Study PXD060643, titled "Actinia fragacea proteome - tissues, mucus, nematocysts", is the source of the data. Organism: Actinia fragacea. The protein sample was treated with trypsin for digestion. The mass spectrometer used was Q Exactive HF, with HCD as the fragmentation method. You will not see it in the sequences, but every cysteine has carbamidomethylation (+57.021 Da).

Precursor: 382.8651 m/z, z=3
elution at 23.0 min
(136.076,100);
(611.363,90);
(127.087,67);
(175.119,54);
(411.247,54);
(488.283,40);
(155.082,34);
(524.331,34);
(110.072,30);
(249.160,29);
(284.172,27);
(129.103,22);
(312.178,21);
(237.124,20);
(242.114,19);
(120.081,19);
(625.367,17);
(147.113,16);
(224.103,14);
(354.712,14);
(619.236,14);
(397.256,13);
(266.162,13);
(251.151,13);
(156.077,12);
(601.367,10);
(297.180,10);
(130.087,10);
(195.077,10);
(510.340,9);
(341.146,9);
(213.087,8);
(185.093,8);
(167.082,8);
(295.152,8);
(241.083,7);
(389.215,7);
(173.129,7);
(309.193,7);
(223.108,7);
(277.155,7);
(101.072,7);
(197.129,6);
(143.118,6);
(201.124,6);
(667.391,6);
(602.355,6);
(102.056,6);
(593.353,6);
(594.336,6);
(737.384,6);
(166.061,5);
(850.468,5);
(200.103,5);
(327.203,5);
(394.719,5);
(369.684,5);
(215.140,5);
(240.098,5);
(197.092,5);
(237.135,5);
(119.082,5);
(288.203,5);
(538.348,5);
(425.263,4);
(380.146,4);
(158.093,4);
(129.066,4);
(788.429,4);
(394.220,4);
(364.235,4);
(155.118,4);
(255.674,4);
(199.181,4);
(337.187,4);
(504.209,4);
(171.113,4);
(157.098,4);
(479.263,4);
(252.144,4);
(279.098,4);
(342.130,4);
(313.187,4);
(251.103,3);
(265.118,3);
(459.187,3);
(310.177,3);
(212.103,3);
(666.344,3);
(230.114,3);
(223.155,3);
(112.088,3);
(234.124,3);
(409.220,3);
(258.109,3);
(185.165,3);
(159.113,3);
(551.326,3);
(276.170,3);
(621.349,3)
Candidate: QETYDLIHK (0.99)
Modifications: none; Calculated monoisotopic mass: 1145.5717 Da; Error: +1.6 ppm; From protein: Uncharacterized protein LOC116302668 (LOC116302668, A0A6P8IM20); Position in protein: 257-265; Neutral mass: 1145.573 Da; Stretches of unproven order: Q1-E2
Ion assignments:
ion	m/z
a1	101.072
E immonium	102.056
H immonium	110.072
y1-H2O	129.103
y1-NH3	130.087
Y immonium	136.076
y1	147.113
a2	230.114
b2-H2O	240.098
b2-NH3	241.083
y4^2	255.674
b2	258.109
y2-H2O	266.162
y2	284.172
y5^2	313.187
b3-H2O	341.146
b3-NH3	342.130
LIH internal	364.235
TYD internal	380.146
y6^2	394.719
y3	397.256
DLIH internal	479.263
b4-H2O	504.209
y4	510.340
b5-H2O	619.236
y5	625.367
y6	788.429